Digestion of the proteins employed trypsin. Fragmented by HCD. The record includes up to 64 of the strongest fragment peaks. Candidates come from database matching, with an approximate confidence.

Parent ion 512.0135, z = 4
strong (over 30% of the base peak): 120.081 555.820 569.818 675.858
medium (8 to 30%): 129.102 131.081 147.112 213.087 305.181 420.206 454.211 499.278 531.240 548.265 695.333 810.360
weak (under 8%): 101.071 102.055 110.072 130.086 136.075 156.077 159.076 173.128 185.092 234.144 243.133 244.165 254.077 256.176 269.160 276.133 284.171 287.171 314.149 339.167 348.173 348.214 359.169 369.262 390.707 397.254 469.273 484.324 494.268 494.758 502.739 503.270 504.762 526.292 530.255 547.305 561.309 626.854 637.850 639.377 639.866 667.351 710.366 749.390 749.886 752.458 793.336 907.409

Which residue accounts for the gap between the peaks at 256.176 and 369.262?
Subtraction gives 113.086, which matches the residue mass of leucine or isoleucine (L/I) (113.084).

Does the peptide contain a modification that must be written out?
No, there is none to report.

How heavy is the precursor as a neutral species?
Multiplying (m/z − 1.00728) by 4 gives a neutral mass of 2044.025 Da.

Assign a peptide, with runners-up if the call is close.
1) RVIQEGRGELPDFQDGTK - 99%

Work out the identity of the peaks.
101.071 Imm-Q; 102.055 Imm-E; 120.081 b2-NH3 2+; 129.102 y1-H2O; 130.086 y1-NH3; 131.081 int. GT-CO; 147.112 y1; 159.076 int. GT; 185.092 int. PD-CO; 213.087 int. PD; 243.133 int. EL; 256.176 b2; 276.133 int. FQ; 287.171 y3-H2O; 305.181 y3; 339.167 y6-H2O 2+; 348.173 y6 2+; 369.262 b3; 420.206 y4; 454.211 y8 2+; 504.762 b9-NH3 2+; 530.255 y5-H2O; 531.240 y5-NH3; 548.265 y5; 561.309 b10-NH3 2+; 569.818 b10 2+; 667.351 b12-NH3 2+; 675.858 b12 2+; 695.333 y6; 749.390 b13 2+; 749.886 b13 2+ 13C; 793.336 y7-NH3; 810.360 y7; 907.409 y8

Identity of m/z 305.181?
The peak at m/z 305.181 comes from y3, that is, the last 3 residues (GTK), charge 1+.

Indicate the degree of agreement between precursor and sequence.
m/z (calc) = 512.0157; error = -4.3 ppm.

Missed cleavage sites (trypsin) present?
2 (after R1 and R7).

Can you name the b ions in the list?
b2, b3, b10, b12 and b13.